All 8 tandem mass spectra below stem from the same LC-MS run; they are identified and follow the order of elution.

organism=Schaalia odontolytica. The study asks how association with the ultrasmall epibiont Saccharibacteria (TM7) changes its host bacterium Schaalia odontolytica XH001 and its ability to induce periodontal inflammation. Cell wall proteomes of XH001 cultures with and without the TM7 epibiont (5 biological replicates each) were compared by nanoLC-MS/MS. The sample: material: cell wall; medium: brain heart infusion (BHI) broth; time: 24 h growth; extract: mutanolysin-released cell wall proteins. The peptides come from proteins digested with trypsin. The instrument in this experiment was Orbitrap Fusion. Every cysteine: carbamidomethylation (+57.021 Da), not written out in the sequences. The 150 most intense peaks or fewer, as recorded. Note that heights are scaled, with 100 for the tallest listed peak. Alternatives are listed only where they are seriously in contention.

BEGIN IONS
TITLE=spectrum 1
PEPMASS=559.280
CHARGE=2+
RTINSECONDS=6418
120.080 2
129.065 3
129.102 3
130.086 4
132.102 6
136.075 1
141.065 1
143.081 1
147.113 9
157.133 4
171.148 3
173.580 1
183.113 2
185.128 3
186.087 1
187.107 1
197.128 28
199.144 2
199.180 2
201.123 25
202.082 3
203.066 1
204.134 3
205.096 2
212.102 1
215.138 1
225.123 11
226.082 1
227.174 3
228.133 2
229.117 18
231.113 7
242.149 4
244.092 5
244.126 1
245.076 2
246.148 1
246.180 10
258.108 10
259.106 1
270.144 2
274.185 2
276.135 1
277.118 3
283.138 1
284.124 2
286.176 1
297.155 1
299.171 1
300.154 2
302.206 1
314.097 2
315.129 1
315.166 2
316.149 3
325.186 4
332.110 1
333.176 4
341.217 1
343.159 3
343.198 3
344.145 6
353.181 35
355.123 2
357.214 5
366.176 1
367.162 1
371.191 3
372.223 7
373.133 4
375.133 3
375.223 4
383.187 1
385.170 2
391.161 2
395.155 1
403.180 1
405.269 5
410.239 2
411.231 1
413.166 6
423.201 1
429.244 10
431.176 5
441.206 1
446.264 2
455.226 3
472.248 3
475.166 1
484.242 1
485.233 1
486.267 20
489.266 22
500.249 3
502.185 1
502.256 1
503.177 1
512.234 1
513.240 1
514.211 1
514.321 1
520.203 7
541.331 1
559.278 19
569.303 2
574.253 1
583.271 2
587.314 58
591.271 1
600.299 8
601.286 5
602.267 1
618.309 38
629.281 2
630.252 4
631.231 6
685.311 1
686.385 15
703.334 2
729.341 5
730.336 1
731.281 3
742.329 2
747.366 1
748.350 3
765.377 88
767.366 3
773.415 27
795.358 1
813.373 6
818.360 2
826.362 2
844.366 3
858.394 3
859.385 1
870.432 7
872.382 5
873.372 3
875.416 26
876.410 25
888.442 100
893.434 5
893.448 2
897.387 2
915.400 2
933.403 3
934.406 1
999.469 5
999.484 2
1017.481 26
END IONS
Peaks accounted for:
y1 +K: 147.113
y2 +V: 246.180
y3 +E: 375.223
y4 +N: 489.266
y5 +E: 618.309
y6 +F: 765.377
y6^2: 383.187
y7 +Q: 893.434
b2 +(-17.03)-QI: 225.123
b3 +Q: 353.181
b4 +F: 500.249
b7 +ENE: 872.382
y1-H2O: 129.102
y1-NH3: 130.086
y3-H2O: 357.214
y5-H2O: 600.299
y5-NH3: 601.286
y6-H2O: 747.366
y6-NH3: 748.350
y7-H2O: 875.416
a2: 197.128
a3: 325.186
precursor^2: 559.278
internal NEV: 343.159
internal ENE-H2O: 355.123
internal ENE: 373.133
internal FEN: 391.161
internal FENE: 520.203
immonium F: 120.080
Call: (-17.03)-QIQFENEVK
Probability: 99%
Molecular formula: C50H76N12O17
Share of listed intensity explained: 38%
Backbone bonds with an ion: 7 of 8
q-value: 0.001
Species: Schaalia odontolytica
Neutral mass: 1116.545 Da

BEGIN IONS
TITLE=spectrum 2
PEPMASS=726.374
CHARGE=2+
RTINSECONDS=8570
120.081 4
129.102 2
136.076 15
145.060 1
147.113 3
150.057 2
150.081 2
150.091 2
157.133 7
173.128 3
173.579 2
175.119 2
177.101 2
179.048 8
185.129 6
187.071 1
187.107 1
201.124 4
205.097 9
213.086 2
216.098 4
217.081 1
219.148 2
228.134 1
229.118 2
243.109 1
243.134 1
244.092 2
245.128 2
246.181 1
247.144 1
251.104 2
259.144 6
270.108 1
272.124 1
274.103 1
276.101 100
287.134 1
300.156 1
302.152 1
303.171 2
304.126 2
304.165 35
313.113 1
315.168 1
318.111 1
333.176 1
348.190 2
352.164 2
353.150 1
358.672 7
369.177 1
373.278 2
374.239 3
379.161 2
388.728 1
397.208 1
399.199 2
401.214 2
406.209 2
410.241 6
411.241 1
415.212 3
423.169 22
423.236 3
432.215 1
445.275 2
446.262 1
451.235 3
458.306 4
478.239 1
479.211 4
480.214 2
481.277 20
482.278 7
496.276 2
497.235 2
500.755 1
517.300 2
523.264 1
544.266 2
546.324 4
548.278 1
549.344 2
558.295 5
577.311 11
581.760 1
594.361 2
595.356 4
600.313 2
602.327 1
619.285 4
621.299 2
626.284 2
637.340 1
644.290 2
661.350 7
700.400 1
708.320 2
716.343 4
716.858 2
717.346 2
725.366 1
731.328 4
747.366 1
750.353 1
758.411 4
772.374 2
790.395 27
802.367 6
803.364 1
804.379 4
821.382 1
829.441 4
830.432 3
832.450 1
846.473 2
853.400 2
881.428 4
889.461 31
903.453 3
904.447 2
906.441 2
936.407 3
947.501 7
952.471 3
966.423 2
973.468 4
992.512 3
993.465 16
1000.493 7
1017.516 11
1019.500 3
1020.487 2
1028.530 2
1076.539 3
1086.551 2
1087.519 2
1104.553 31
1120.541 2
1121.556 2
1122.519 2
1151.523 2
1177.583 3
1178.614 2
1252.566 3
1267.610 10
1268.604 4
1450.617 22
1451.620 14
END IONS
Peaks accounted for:
y1 +K: 147.113
y2 +V: 246.181
y4 +GA: 374.239
y5 +A: 445.275
y6 +T: 546.324
y7 +D: 661.350
y8 +E: 790.395
y9 +V: 889.461
y10 +Q: 1017.516
y11 +S: 1104.553
y12 +Y: 1267.610
b2 +AL: 185.129
b3 +Y: 348.190
y1-H2O: 129.102
y8-H2O: 772.374
y10-NH3: 1000.493
y10-NH3^2: 500.755
y11-H2O: 1086.551
y11-NH3: 1087.519
y11-NH3^2: 544.266
a2: 157.133
internal GAV: 228.134
internal SQV: 315.168
internal YSQ: 379.161
immonium Y: 136.076
y12+i: 1268.604
Call: ALYSQVEDTAGAVK
Probability: 99%
Molecular formula: C63H102N16O23
Share of listed intensity explained: 26%
Backbone bonds with an ion: 11 of 13
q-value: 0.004
Neutral mass: 1450.733 Da

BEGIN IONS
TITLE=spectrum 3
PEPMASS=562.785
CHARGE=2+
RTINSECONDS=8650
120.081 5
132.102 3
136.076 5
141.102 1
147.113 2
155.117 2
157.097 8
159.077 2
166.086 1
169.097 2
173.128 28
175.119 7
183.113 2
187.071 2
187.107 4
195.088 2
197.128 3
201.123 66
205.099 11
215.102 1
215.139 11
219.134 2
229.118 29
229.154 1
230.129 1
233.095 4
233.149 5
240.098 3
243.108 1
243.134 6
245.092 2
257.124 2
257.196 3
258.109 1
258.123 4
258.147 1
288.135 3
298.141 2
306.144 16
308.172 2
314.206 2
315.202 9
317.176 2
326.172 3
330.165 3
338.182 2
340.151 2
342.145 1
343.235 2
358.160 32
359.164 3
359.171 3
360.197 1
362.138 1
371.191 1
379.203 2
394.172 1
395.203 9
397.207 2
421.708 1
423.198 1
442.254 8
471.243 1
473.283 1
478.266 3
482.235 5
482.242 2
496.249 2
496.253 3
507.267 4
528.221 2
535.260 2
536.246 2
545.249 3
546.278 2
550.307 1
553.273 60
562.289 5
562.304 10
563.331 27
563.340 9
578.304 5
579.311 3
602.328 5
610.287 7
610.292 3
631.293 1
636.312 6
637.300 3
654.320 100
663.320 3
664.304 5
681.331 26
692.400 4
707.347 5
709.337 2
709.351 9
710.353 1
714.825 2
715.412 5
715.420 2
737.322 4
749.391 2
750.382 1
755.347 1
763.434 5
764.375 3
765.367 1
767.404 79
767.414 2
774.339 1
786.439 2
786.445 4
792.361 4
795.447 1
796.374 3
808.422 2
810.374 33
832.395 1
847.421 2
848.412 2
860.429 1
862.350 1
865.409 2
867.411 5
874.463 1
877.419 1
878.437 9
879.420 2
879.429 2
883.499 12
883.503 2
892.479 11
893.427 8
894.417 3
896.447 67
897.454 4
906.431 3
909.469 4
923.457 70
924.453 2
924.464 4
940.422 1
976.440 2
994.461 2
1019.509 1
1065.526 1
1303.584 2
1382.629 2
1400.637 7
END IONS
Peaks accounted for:
y1 +R: 175.119
y2 +Y: 338.182
y3 +G: 395.203
y4 +T: 496.253
y5 +G: 553.273
y6 +T: 654.320
y7 +I: 767.404
y8 +E: 896.447
b2 +DL: 229.118
b3 +E: 358.160
b4 +I: 471.243
y5-H2O: 535.260
y5-NH3: 536.246
y6-H2O: 636.312
y7-H2O: 749.391
y7-NH3: 750.382
y8-H2O: 878.437
y8-NH3: 879.420
b3-H2O: 340.151
a2: 201.123
a3: 330.165
internal TG: 159.077
internal IT-H2O: 197.128
internal IT: 215.139
internal LE: 243.134
immonium Y: 136.076
b3+i: 359.164
y8+i: 897.454
Call: DLEITGTGYR
Probability: 99%
Molecular formula: C48H77N13O18
Share of listed intensity explained: 48%
Backbone bonds with an ion: 8 of 9
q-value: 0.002
Species: Schaalia odontolytica
Neutral mass: 1123.555 Da

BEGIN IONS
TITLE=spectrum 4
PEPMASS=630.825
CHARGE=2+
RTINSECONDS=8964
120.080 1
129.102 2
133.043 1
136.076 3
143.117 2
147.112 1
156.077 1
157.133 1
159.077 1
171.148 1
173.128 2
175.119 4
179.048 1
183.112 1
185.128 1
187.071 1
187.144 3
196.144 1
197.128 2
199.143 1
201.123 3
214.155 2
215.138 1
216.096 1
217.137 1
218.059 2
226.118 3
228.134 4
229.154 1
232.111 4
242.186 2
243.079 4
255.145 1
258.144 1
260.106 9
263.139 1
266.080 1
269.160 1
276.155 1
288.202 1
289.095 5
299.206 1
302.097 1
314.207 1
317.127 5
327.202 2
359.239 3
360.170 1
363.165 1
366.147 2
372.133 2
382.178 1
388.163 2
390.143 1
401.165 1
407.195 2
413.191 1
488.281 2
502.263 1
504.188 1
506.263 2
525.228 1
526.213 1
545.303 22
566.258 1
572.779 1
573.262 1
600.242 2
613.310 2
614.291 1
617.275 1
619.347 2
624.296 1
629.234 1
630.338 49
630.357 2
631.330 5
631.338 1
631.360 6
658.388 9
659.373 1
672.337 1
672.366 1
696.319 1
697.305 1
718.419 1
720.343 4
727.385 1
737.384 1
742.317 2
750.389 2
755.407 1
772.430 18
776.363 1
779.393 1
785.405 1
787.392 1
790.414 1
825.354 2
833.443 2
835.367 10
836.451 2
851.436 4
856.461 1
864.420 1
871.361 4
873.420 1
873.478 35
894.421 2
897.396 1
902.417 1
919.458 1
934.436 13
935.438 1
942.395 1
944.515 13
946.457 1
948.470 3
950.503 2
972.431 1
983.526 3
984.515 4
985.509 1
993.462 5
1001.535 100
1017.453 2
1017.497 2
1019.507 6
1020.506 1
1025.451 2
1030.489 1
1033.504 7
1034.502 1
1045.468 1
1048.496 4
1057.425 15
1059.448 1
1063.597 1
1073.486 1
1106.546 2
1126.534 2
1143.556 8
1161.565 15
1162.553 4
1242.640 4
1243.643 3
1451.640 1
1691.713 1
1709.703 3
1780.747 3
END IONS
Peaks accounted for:
y1 +K: 147.112
y2 +E: 276.155
y3 +M: 407.195
y4 +V: 506.263
y5 +I: 619.347
y6 +V: 718.419
y7 +D: 833.443
y8 +D: 948.470
y9 +A: 1019.507
y1-H2O: 129.102
y2-H2O: 258.144
b5-H2O: 525.228
b5-NH3: 526.213
b6-H2O: 624.296
b7-H2O: 737.384
b8-H2O: 836.451
a2: 214.155
y9+i: 1020.506
Call: QIADDVIVMEK
Probability: 90%
Molecular formula: C54H93N13O19S
Share of listed intensity explained: 5%
Backbone bonds with an ion: 9 of 10
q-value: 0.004
Neutral mass: 1259.635 Da

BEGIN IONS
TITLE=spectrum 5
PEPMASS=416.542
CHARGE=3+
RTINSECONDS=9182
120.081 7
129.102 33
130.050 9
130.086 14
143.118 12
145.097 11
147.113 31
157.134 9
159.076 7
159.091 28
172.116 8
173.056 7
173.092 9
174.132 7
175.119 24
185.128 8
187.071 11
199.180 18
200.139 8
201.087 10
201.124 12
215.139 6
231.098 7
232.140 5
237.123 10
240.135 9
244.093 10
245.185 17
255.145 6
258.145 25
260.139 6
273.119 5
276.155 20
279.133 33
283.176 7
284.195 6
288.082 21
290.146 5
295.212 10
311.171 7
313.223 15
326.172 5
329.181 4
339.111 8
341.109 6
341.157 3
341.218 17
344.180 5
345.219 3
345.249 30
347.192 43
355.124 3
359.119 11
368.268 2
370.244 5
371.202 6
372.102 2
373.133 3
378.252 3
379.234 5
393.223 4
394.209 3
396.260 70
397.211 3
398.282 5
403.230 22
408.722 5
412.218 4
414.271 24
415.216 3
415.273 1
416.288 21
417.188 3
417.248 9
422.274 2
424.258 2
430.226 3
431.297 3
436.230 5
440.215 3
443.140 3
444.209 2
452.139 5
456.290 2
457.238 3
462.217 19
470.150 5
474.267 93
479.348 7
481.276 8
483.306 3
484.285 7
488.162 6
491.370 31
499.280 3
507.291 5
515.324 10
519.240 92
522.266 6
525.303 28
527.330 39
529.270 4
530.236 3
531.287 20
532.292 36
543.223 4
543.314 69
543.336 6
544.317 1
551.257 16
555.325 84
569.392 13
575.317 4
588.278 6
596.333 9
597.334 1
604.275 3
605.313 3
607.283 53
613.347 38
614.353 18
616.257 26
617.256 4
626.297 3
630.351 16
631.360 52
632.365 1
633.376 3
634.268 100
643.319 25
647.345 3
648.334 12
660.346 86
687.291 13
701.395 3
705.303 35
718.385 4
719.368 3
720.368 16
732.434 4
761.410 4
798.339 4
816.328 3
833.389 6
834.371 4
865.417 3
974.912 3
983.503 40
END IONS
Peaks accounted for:
y1 +K: 147.113
y2 +E: 276.155
y3 +A: 347.192
y4 +D: 462.217
y5 +G: 519.240
y6 +D: 634.268
y7 +A: 705.303
b2 +KA: 200.139
b3 +L: 313.223
b4 +T: 414.271
b5 +E: 543.314
b11^2: 551.257
y1-H2O: 129.102
y1-NH3: 130.086
y2-H2O: 258.145
y3-H2O: 329.181
y4-H2O: 444.209
y6-H2O: 616.257
y7-H2O: 687.291
y8-H2O: 816.328
b3-H2O: 295.212
b4-H2O: 396.260
b5-H2O: 525.303
internal ADG: 244.093
internal DGD: 288.082
internal LTE-H2O: 326.172
internal LTE: 344.180
internal ADGD: 359.119
internal EADG: 373.133
internal ALTE: 415.216
b4+i: 415.273
b5+i: 544.317
y6-H2O+i: 617.256
Call: KALTEADGDAEK
Probability: 99%
Molecular formula: C51H86N14O22
Share of listed intensity explained: 36%
Backbone bonds with an ion: 10 of 11
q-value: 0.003
Species: Schaalia odontolytica
Neutral mass: 1246.604 Da

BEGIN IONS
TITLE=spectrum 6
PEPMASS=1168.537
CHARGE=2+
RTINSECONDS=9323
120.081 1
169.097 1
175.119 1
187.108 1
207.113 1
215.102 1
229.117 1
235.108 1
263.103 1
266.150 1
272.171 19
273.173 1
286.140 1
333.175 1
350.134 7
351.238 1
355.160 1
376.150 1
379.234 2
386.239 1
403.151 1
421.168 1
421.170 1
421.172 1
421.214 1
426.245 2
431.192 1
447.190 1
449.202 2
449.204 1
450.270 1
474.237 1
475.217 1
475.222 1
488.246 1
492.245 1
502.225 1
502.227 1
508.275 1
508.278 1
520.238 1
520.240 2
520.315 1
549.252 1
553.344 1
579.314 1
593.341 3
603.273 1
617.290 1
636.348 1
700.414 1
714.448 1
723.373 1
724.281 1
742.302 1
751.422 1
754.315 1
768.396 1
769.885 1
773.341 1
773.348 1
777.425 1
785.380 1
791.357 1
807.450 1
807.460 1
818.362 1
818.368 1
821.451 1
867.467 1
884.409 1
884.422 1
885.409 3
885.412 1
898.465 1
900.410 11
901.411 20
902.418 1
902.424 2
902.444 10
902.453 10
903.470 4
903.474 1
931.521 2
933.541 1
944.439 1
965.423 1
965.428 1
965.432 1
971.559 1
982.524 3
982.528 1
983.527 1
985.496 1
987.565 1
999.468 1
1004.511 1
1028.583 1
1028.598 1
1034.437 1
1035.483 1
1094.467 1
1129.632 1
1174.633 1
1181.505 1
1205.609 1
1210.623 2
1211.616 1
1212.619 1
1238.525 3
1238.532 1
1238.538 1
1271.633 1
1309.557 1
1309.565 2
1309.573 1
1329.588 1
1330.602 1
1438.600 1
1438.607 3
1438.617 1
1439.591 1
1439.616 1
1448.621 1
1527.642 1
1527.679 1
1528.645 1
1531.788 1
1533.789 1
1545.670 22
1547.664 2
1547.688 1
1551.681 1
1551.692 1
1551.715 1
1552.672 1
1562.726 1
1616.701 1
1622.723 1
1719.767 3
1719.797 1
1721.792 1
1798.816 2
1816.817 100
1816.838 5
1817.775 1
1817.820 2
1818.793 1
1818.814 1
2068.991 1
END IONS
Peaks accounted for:
y1 +R: 175.119
y2 +P: 272.171
y4 +TD: 488.246
y5 +D: 603.273
y7 +SQ: 818.362
y8 +F: 965.432
y9 +E: 1094.467
y10 +S: 1181.505
y11 +G: 1238.525
y12 +A: 1309.565
y13 +E: 1438.607
y14 +I: 1551.692
y15 +A: 1622.723
y16 +P: 1719.767
y17 +P: 1816.838
y18^2 +A: 944.439
b2 +SF: 235.108
b3 +D: 350.134
b4 +V: 449.202
b5 +A: 520.240
b6 +P: 617.290
b8 +PA: 785.380
b9 +I: 898.465
y17-H2O: 1798.816
y17-NH3^2: 900.410
b4-H2O: 431.192
b5-H2O: 502.227
a2: 207.113
a5: 492.245
internal APP: 266.150
internal DVA: 286.140
internal PPAI: 379.234
internal GSEF: 421.172
internal PPAIE: 508.275
internal PPAIEA: 579.314
immonium F: 120.081
y2+i: 273.173
y13+i: 1439.616
Call: SFDVAPPAIEAGSEFSQDTDPR
Probability: 90%
Molecular formula: C101H150N26O38
Share of listed intensity explained: 26%
Backbone bonds with an ion: 18 of 21
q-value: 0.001
Species: Schaalia odontolytica
Neutral mass: 2335.059 Da

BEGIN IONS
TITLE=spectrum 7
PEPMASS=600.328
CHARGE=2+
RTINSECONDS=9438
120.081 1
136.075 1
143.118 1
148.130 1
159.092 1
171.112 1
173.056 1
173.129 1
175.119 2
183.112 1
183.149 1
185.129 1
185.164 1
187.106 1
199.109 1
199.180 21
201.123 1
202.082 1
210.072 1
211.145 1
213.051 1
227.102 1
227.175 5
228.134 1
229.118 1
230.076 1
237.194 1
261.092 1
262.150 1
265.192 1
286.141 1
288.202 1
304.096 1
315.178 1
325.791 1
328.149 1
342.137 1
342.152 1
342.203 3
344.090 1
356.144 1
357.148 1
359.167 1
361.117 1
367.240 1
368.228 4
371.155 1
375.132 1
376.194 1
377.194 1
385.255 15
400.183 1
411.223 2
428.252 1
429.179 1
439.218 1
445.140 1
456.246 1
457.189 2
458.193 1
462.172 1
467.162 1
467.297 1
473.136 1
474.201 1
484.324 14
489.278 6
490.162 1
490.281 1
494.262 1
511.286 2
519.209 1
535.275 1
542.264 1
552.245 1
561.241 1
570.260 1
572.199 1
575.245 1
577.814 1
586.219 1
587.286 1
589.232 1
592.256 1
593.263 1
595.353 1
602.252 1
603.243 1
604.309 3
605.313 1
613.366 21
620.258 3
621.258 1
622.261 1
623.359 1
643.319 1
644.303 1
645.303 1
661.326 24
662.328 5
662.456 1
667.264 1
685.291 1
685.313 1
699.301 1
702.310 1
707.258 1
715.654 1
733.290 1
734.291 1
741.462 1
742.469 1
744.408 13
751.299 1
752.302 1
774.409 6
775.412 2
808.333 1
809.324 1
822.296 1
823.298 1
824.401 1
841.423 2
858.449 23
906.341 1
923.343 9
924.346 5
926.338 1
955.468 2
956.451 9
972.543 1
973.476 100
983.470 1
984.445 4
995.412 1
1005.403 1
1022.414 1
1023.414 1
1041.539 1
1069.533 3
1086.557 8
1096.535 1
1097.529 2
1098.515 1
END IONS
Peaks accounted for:
y1 +R: 175.119
y2 +L: 288.202
y3 +P: 385.255
y4 +V: 484.324
y5 +E: 613.366
y6 +M: 744.408
y7 +N: 858.449
y8 +D: 973.476
y9 +I: 1086.557
b2 +LI: 227.175
b3 +D: 342.203
b4 +N: 456.246
b5 +M: 587.286
y3-NH3: 368.228
y4-NH3: 467.297
y5-H2O: 595.353
y7-NH3: 841.423
y8-H2O: 955.468
y8-NH3: 956.451
y9-NH3: 1069.533
y9-NH3^2: 535.275
b4-NH3: 439.218
b5-NH3: 570.260
b6-NH3: 699.301
a2: 199.180
a4: 428.252
internal PL-CO: 183.149
internal ID-CO: 201.123
internal DN-CO: 202.082
internal PL: 211.145
internal ID: 229.118
internal DN: 230.076
internal ME: 261.092
internal DNM: 361.117
internal NME: 375.132
internal IDNM: 474.201
internal DNME: 490.162
Call: LIDNMEVPLR
Probability: 99%
Molecular formula: C52H90N14O16S
Share of listed intensity explained: 68%
Backbone bonds with an ion: 9 of 9
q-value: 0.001
Species: Schaalia odontolytica
Neutral mass: 1198.641 Da

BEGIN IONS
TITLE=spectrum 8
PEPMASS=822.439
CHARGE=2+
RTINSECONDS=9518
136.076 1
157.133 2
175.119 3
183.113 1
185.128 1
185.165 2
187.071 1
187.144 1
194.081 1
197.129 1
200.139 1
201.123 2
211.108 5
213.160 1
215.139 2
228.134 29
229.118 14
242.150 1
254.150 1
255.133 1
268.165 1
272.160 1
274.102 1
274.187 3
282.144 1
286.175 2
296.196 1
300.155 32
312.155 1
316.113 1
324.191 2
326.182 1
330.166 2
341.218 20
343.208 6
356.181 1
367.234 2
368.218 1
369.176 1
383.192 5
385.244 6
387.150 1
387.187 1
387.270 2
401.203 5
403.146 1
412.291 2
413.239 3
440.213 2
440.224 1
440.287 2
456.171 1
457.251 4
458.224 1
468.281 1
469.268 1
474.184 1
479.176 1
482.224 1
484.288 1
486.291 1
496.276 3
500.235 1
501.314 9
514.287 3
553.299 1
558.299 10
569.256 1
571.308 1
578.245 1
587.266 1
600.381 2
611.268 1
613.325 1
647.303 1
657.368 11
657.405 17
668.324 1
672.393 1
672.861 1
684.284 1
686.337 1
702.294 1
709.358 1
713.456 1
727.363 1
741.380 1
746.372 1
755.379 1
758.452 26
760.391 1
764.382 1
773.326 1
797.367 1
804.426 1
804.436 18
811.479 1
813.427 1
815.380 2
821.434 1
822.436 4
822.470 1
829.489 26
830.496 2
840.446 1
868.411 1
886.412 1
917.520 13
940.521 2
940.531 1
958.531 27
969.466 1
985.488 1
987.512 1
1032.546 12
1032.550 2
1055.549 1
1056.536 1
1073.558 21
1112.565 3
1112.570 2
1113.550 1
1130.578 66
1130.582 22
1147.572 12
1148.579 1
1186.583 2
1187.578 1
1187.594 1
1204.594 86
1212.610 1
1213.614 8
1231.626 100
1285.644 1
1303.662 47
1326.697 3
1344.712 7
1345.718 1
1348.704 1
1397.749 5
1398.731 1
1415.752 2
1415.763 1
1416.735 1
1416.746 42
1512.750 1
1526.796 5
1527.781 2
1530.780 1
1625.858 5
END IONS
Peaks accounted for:
y1 +R: 175.119
y2 +V: 274.187
y3 +I: 387.270
y4 +N: 501.314
y5 +V: 600.381
y6 +G: 657.405
y7 +T: 758.452
y8 +A: 829.489
y9 +E: 958.531
y10 +D: 1073.558
y11 +G: 1130.578
y12 +T: 1231.626
y13 +L: 1344.712
y13^2: 672.861
y14 +A: 1415.752
y15 +D: 1530.780
b2 +LD: 229.118
b3 +A: 300.155
b4 +L: 413.239
b5 +T: 514.287
b6 +G: 571.308
b7 +D: 686.337
b8 +E: 815.380
b9 +A: 886.412
y4-NH3: 484.288
y8-H2O: 811.479
y9-H2O: 940.521
y10-H2O: 1055.549
y10-NH3: 1056.536
y11-H2O: 1112.570
y11-NH3: 1113.550
y12-H2O: 1213.614
y13-H2O: 1326.697
y14-H2O: 1397.749
y14-NH3: 1398.731
b2-H2O: 211.108
b3-H2O: 282.144
b5-H2O: 496.276
b6-H2O: 553.299
b7-H2O: 668.324
b8-H2O: 797.367
b9-H2O: 868.411
a2: 201.123
a3: 272.160
a4: 385.244
a5: 486.291
precursor-H2O^2: 813.427
precursor^2: 822.436
internal AL-CO: 157.133
internal AL: 185.128
internal IV-CO: 185.165
internal DA: 187.071
internal LT-CO: 187.144
internal LT-H2O: 197.129
internal NI-CO: 200.139
internal IV: 213.160
internal LT: 215.139
internal NI: 228.134
internal ALT-H2O: 268.165
internal TGD: 274.102
internal ALT: 286.175
internal DEA: 316.113
internal LTGD: 387.187
internal DALT: 401.203
internal TGDE: 403.146
y8+i: 830.496
y13+i: 1345.718
Call: LDALTGDEATGVNIVR
Probability: 90%
Molecular formula: C69H118N20O26
Share of listed intensity explained: 55%
Backbone bonds with an ion: 15 of 15
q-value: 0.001
Neutral mass: 1642.863 Da